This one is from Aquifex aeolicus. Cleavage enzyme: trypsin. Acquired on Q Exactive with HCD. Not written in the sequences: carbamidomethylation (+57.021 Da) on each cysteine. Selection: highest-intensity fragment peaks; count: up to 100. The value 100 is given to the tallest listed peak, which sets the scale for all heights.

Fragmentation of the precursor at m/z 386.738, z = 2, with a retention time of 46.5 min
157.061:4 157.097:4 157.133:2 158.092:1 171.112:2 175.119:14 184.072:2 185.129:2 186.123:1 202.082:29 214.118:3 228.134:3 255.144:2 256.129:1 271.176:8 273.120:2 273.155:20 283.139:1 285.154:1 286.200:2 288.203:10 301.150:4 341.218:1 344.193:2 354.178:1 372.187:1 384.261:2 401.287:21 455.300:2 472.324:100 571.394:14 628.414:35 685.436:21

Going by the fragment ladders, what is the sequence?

Neutral precursor mass: 771.461 Da, from m/z 386.738 at charge 2+.

The y ladder begins at 19.018 (water plus a proton) and is read from the C-terminus:
y1 175.119: +156.101 = R
y2 288.203: +113.084 = L/I
y3 401.287: +113.084 = L/I
y4 472.324: +71.037 = A
y5 571.394: +99.070 = V
y6 628.414: +57.020 = G
y7 685.436: +57.022 = G
The whole peptide (MH+) lies 87.03 above the last y ion, matching S

b series from the N-terminal end, starting value H+ (1.007):
b ion 202.082: +201.075 = perhaps N + S (order unknown)
b ion 301.150: +99.068 = V
b ion 372.187: +71.037 = A
End of the b ladder to MH+ - H2O: 382.27 = an unassigned stretch

Match: SGGVAIIR, calculated mass 771.460 Da. Caveat: nothing in these steps tells L from I.

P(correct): 0.99
Assigned peaks: 157.097 = int. GV, 157.133 = int. AI-28, 158.092 = y1-17, 171.112 = int. VA, 175.119 = y1, 184.072 = b3-18, 185.129 = int. AI, 202.082 = b3, 214.118 = int. GGV, 228.134 = int. GVA, 271.176 = y2-17, 273.155 = a4, 283.139 = b4-18, 285.154 = int. GGVA, 286.200 = y5(2+), 288.203 = y2, 301.150 = b4, 341.218 = int. GVAI, 344.193 = a5, 354.178 = b5-18, 372.187 = b5, 384.261 = y3-17, 401.287 = y3, 455.300 = y4-17, 472.324 = y4, 571.394 = y5, 628.414 = y6, 685.436 = y7